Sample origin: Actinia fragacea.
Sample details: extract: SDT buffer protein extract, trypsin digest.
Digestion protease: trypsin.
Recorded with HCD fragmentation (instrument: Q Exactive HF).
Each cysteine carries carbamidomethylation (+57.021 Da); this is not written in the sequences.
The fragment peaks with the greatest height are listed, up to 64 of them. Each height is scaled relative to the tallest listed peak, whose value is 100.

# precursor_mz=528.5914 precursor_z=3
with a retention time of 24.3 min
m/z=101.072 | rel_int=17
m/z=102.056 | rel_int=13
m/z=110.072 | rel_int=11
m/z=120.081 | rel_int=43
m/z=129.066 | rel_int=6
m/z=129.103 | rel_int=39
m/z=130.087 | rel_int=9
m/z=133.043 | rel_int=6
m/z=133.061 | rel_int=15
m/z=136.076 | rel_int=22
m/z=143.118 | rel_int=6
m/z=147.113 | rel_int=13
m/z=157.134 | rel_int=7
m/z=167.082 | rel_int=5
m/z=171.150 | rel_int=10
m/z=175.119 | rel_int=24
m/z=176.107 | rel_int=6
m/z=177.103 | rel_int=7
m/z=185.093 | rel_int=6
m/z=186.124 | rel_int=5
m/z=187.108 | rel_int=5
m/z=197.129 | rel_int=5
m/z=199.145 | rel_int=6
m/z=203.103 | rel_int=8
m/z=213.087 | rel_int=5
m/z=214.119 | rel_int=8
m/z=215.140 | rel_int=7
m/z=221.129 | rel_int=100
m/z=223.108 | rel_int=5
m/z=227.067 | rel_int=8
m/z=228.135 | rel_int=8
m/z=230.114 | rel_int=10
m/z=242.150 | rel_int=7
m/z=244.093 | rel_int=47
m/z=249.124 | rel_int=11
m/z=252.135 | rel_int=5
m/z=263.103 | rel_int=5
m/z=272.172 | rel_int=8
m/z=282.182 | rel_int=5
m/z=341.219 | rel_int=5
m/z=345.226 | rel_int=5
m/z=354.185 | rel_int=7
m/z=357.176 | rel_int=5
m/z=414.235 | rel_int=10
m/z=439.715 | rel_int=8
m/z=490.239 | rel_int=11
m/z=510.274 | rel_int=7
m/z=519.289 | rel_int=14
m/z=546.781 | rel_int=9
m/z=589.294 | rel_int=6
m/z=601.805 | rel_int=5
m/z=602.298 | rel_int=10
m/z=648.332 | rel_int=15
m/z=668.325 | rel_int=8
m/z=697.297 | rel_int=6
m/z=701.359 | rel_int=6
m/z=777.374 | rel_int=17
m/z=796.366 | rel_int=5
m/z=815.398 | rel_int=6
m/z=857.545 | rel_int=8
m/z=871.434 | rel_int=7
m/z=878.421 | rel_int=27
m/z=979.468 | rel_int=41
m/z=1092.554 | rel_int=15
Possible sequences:
1. TFDQLTTEESKER 0.99
PTMs: none | Calculated mass: 1582.7475 Da | Mass error: +3.1 ppm | Cleavages seen: 8 of 12 | Order not fixed by the main ion series: T1-F2, D3-Q4, S10-E12
Ions assigned:
101.072 → imm Q
102.056 → imm E
120.081 → imm F
175.119 → y1
185.093 → int TT-H2O
197.129 → int LT-H2O
203.103 → int TT
215.140 → int LT
221.129 → a2
242.150 → int QL
244.093 → int DQ
249.124 → b2
263.103 → int FD
357.176 → int DQL
439.715 → y7 2+
490.239 → y8 2+
519.289 → y4
546.781 → y9 2+
601.805 → y10-H2O 2+
602.298 → y10-NH3 2+
648.332 → y5
668.325 → y11 2+
777.374 → y6
878.421 → y7
979.468 → y8
1092.554 → y9